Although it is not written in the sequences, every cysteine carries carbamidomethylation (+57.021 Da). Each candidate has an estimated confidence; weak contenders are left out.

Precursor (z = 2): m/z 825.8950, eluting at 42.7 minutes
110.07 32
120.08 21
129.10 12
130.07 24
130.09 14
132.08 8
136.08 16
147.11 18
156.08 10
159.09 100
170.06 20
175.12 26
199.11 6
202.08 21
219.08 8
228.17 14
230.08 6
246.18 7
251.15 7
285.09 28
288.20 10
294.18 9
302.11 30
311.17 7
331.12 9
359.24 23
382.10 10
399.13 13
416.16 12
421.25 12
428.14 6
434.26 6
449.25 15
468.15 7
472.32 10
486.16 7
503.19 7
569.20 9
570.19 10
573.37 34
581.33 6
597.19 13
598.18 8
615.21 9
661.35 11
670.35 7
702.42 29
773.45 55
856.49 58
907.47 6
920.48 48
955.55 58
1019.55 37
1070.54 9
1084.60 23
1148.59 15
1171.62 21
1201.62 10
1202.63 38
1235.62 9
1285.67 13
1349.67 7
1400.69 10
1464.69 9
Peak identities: 159.09 immonium W; 175.12 y1; 202.08 int. NS; 219.08 int. M[Oxidation]A; 230.08 int. DN; 288.20 y2; 302.11 b2; 331.12 int. NSE; 359.24 y3; 399.13 b3-NH3; 416.16 b3; 472.32 y4; 486.16 b4-NH3; 503.19 b4; 573.37 y5; 615.21 b5-NH3; 702.42 y6; 773.45 y7; 856.49 y8-CH4SO; 920.48 y8; 955.55 y9-CH4SO; 1019.55 y9; 1084.60 y10-CH4SO; 1148.59 y10; 1171.62 y11-CH4SO; 1235.62 y11; 1285.67 y12-CH4SO; 1349.67 y12; 1400.69 y13-CH4SO; 1464.69 y13
Candidate peptides:
1. WDNSEVM[Oxidation]AETLALR - almost certain
Mods: oxidation on M7
Calculated monoisotopic mass: 1649.7719 Da
Precursor error: +2.1 ppm
Intensity explained: 62%

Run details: Digest: trypsin. Setup: Q Exactive, HCD.